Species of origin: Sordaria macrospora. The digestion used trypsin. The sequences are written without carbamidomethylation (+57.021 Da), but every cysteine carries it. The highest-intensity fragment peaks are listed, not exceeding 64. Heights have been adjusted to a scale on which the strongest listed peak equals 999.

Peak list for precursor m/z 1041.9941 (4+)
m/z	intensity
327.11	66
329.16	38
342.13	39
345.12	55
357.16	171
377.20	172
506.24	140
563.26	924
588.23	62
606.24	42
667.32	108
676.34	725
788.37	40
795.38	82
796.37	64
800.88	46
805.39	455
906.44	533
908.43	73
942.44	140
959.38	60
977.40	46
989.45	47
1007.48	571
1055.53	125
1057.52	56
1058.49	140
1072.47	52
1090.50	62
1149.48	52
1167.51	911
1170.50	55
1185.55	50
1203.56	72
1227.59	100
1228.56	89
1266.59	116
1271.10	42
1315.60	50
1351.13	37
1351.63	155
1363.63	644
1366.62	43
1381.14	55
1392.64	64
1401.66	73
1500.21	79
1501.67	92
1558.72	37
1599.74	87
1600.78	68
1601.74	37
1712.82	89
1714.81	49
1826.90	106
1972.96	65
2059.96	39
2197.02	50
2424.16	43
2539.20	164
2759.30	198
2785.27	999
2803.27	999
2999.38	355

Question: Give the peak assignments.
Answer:
y_3: 377.20
y_4: 506.24
y_5: 563.26
y_6: 676.34
y_7: 805.39
y_8: 906.44
y_9: 1007.48
y_10: 1167.51
y_11: 1266.59
y_12: 1363.63
y_20++: 1170.50
b_6: 667.32
b_7: 795.38
b_8: 942.44
b_9: 1055.53
b_11: 1227.59
b_14: 1599.74
b_15: 1712.82
b_17: 1972.96
b_23++: 1351.13
b_24++: 1401.66
y_7-NH3: 788.37
b_21-NH3++: 1203.56
b_24-NH3: 2785.27
b_24-H2O++: 1392.64
int PED: 342.13
int PVC: 357.16
int PEDYT: 606.24

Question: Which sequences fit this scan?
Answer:
  GPIDFHQFIGDSWVILFSHPEDYTPVCTTELGEMAR	0.99

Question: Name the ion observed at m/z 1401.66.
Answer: It is b_24++ at m/z 1401.66: the first 24 residues (GPIDFHQFIGDSWVILFSHPEDYT), charge 2+.

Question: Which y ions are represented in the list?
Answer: y3, y4, y5, y6, y7, y8, y9, y10, y11, y12 and y20.

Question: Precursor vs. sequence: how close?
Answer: Against the calculated m/z of 1041.9922, the error is +1.8 ppm.

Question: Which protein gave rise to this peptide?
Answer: Thioredoxin domain-containing protein (SMACR_07435, A0A8S8ZLW2), residues 26 to 61.